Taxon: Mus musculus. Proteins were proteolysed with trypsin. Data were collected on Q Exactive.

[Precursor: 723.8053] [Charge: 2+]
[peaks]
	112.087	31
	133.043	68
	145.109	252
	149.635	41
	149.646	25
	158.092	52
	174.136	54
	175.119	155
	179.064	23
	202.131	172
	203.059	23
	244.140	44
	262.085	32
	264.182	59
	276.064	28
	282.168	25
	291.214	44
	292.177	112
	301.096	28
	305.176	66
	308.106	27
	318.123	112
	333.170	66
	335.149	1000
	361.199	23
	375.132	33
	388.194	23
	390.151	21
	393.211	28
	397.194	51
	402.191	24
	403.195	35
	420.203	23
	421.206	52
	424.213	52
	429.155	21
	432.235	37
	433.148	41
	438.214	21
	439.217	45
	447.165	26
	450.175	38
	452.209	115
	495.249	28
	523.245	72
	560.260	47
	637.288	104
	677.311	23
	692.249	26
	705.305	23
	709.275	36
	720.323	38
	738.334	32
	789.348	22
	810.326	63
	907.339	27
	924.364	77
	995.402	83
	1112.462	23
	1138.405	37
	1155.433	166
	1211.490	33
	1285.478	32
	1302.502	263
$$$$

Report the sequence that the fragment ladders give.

The precursor has m/z 723.8053 and charge 2+, which gives a neutral mass of 1445.596 Da.

The y ladder begins at 19.018 (water plus a proton) and is read from the C-terminus:
y1 175.119: +156.101 = R
y2 335.149: +160.030 = C(+57.02)
y3 450.175: +115.026 = D
y5 709.275: +259.100 = a mass that would fit C(+57.02) + V, or M + Q
y6 810.326: +101.051 = T
y7 924.364: +114.038 = N
y8 995.402: +71.038 = A
y9 1155.433: +160.031 = C(+57.02)
The gap from the last y ion to the whole peptide (MH+) is 291.17, which corresponds to F with the terminal +144.10

b ladder from the N-terminus, baseline proton = 1.007:
b1 292.177: +291.170 = F with the terminal +144.10
b2 452.209: +160.032 = C(+57.02)
b3 523.245: +71.036 = A
b4 637.288: +114.043 = N
b5 738.334: +101.046 = T
b(n) 1112.462: +374.128 = residues not identified by this step
From the last b ion to the whole peptide (MH+, less water): 316.13 = a mass that would fit C(+57.02) + R

Sequence with mass gaps: (itraq4)-FC(cam)ANT[gap 259.100]DC(cam)R.

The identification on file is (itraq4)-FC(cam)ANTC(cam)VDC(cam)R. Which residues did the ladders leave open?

259.100 Da is C(cam)V, whose residues add up to 259.099.
Total: 1445.597 Da calculated, 1445.596 Da from the precursor.

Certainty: 0.99
Ion assignments: 112.087: R-NH3 immonium; 133.043: C(cam) immonium; 145.109: intact tag; 158.092: y_1-NH3; 175.119: y_1; 262.085: int TC(cam); 264.182: a_1; 276.064: int DC(cam); 292.177: b_1; 318.123: y_2-NH3; 335.149: y_2; 375.132: int C(cam)VD; 424.213: a_2; 433.148: y_3-NH3; 447.165: int C(cam)ANT; 450.175: y_3; 452.209: b_2; 495.249: a_3; 523.245: b_3; 637.288: b_4; 692.249: y_5-NH3; 709.275: y_5; 720.323: b_5-H2O; 738.334: b_5; 810.326: y_6; 907.339: y_7-NH3; 924.364: y_7; 995.402: y_8; 1112.462: b_8; 1138.405: y_9-NH3; 1155.433: y_9